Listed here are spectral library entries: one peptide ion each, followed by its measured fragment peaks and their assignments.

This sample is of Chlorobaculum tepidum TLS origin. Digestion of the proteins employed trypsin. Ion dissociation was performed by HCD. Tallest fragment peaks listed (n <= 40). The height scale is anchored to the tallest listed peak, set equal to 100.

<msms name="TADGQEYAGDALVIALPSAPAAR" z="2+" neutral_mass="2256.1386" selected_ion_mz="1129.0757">
<m_z>186.0870 212.6184 221.2759 222.6012 227.0014 242.6508 245.7603 298.7792 317.1680 360.9030 412.1472 499.2230 507.1278 556.3694 669.3679 670.3631 671.1793 782.4512 853.4858 917.2242 919.2452 966.5721 1002.5363 1004.8503 1065.6395 1178.7335 1210.9104 1249.7708 1364.7953 1371.7668 1421.8054 1492.8483 1655.9240 1797.5146</m_z>
<RelativeIntensity>10 11 10 10 10 11 10 12 11 13 12 13 13 14 100 12 13 33 46 13 12 50 13 16 35 14 14 36 13 13 43 31 31 14</RelativeIntensity>
<ion>"int GQ" "" "" "" "" "" "" "" "" "" "" "" "" "" "y7" "" "" "y8" "y9" "" "" "y10" "" "" "y11" "y12" "" "y13" "y14" "" "y15" "y16" "y17" ""</ion>
</msms>
How sure: 99%